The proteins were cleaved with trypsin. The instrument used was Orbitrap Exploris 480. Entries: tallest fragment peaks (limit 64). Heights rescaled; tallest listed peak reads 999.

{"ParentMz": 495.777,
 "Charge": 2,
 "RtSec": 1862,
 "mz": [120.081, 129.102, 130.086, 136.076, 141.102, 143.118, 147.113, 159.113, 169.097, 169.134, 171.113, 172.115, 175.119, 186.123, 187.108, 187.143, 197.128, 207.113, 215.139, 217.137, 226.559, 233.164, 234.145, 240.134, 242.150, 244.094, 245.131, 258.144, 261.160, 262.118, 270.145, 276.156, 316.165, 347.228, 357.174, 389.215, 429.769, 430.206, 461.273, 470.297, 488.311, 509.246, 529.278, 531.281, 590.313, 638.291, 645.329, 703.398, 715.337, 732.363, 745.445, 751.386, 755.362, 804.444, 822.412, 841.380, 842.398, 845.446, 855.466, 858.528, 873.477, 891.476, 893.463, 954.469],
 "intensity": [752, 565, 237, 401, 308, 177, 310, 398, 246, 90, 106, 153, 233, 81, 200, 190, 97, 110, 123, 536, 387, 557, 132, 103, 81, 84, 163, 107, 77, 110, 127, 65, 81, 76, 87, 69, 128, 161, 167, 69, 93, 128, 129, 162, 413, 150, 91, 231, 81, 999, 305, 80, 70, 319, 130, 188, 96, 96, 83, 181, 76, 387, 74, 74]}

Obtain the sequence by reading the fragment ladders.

Precursor: m/z 495.777; charge: 2+; neutral mass: 989.539 Da.

We read the y series from the C-terminus, starting from water plus a proton (19.018):
y1 147.113: +128.095 = K
y2 234.145: +87.032 = S
y3 347.228: +113.083 = L/I
y4 461.273: +114.045 = N
y5 590.313: +129.040 = E
y6 703.398: +113.085 = L/I
y7 804.444: +101.046 = T
y8 891.476: +87.032 = S
From the final y ion to the full peptide (MH+): 99.07 = V

The sequence assigned to this spectrum is VSTIENLSK, and its computed mass is 989.539 Da. Note that the steps do not separate L from I.

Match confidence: 99%
Marked peaks: 129.102 is y1-H2O, 130.086 is y1-NH3, 147.113 is y1, 159.113 is a2, 169.097 is b2-H2O, 187.108 is b2, 234.145 is y2, 270.145 is b3-H2O, 347.228 is y3, 357.174 is IEN internal, 461.273 is y4, 590.313 is y5, 703.398 is y6, 804.444 is y7, 891.476 is y8